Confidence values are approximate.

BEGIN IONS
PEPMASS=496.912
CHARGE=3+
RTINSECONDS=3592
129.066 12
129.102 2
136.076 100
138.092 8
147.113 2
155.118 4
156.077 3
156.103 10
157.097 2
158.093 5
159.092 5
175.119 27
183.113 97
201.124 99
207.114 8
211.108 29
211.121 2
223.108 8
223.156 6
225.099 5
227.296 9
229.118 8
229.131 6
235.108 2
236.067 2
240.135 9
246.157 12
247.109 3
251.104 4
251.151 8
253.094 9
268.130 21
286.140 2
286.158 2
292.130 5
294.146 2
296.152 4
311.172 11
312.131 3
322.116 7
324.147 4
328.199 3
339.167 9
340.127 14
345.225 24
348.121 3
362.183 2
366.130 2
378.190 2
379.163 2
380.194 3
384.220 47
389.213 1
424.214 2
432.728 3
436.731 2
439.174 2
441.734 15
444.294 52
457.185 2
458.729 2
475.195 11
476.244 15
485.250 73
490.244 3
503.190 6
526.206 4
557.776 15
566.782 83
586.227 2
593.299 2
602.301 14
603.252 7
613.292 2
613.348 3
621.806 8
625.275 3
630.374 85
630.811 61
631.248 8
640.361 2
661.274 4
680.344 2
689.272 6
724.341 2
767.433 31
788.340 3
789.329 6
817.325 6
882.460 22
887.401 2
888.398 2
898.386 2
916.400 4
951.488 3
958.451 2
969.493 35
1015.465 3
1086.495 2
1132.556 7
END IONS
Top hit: EVGAYSDHWVVAR (firm)
Monoisotopic mass: 1487.7157 Da
Share of listed intensity explained: 79%
Bonds covered: 12 of 12
Observed mass: 1487.714 Da
Fragment annotation:
175.12  y1
246.16  y2
345.23  y3
444.29  y4
630.37  y5
767.43  y6
384.22  y6^2
882.46  y7
441.73  y7^2
969.49  y8
485.25  y8^2
1132.56  y9
566.78  y9^2
602.30  y10^2
630.81  y11^2
680.34  y12^2
229.12  b2
286.14  b3
158.09  y1-17
229.13  y2-17
328.20  y3-17
613.35  y5-17
432.73  y7-18^2
951.49  y8-18
476.24  y8-18^2
557.78  y9-18^2
593.30  y10-18^2
621.81  y11-18^2
211.11  b2-18
268.13  b3-18
339.17  b4-18
613.29  b11-18^2
201.12  a2
129.07  internal GA
129.10  internal VG-28
157.10  internal VG
207.11  internal AY-28
223.11  internal YS-28
225.10  internal DH-28
235.11  internal AY
251.10  internal YS
253.09  internal DH
286.16  internal WV
292.13  internal GAY
296.15  internal HW-28
322.12  internal SDH-18
324.15  internal HW
340.13  internal SDH
348.12  internal YSD-18
366.13  internal YSD
379.16  internal GAYS
439.17  internal DHW
503.19  internal YSDH
526.21  internal SDHW
136.08  imm(Y)
159.09  imm(W)

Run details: Source species: Arabidopsis thaliana. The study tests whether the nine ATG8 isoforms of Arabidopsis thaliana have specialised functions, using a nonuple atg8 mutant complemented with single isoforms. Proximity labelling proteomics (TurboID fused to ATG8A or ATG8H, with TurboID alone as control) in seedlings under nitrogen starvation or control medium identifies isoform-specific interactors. Sample conditions: strain: Col-0; material: seedlings, 7-day-old; extract: streptavidin pull-down of biotinylated proteins, on-bead trypsin digest. Digestion enzyme: trypsin. Fragment spectra were generated by HCD and measured on Orbitrap Exploris 480.